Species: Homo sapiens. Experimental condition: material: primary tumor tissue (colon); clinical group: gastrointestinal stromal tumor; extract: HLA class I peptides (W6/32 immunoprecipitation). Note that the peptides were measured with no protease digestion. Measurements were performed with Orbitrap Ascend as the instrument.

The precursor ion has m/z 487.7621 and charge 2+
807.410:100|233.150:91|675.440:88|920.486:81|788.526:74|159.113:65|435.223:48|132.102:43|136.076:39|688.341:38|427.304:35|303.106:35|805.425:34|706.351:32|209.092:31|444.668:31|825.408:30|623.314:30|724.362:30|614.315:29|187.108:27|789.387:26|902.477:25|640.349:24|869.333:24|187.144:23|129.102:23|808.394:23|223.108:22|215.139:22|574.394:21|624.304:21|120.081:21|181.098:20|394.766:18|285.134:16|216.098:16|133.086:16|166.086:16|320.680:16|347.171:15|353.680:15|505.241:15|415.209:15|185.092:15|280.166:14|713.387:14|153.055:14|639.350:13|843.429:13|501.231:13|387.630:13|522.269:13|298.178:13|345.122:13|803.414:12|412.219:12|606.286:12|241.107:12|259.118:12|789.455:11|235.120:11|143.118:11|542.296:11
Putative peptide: QPVSQTTTL (prob. 0.90)
Mods: none; Elemental formula: C41H71N11O16; Monoisotopic mass: 973.5080 Da; Intensity explained: 20%; Source protein: Prostacyclin synthase (PTGIS, Q16647); Species: Homo sapiens; Residues whose order the peaks leave open: Q1-S4, Q5-T7
What each peak is: 132.102 y1, 209.092 b2-NH3, 215.139 y2-H2O, 233.150 y2, 412.219 b4, 522.269 b5-H2O, 623.314 b6-H2O, 624.304 b6-NH3, 724.362 b7-H2O, 825.408 b8-H2O, 843.429 b8